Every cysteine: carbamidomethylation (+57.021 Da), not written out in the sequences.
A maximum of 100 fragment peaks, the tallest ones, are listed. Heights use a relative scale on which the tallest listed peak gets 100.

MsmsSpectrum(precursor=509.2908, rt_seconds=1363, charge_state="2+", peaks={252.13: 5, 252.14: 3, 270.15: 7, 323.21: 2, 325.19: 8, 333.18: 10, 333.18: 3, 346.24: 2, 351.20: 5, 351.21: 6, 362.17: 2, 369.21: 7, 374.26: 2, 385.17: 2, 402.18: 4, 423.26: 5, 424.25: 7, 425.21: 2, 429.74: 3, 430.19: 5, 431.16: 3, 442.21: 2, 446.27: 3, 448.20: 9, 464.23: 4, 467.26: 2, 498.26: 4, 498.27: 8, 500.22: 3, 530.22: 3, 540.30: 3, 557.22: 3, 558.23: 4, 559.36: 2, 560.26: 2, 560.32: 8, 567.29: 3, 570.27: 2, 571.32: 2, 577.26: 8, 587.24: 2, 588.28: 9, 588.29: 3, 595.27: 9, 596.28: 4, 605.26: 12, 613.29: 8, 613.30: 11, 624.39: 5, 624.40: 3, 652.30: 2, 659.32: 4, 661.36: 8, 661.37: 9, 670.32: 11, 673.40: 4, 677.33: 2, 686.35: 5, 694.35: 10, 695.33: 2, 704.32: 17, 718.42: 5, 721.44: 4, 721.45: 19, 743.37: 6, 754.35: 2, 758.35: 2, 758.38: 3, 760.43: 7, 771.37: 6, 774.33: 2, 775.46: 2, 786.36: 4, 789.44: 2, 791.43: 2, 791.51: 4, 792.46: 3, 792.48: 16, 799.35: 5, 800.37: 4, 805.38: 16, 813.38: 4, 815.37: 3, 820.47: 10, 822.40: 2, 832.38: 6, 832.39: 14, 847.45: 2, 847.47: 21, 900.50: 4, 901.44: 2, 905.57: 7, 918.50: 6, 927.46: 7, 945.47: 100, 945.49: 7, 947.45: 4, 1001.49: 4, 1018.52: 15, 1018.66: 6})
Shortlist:
* VASVTHYIK, high
Modified residues: none | Elemental formula: C47H76N12O13 | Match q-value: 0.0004 | Neutral mass: 1016.567 Da
Interpreted peaks: 423.26 y3, 560.32 y4, 661.36 y5, 760.43 y6, 847.47 y7, 918.50 y8, 758.38 b7, 900.50 y8-H2O

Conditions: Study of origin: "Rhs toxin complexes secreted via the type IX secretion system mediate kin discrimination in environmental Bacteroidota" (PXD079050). The sample comes from Chryseobacterium nematophagum. Proteolysis: trypsin. Acquisition instrument: timsTOF HT.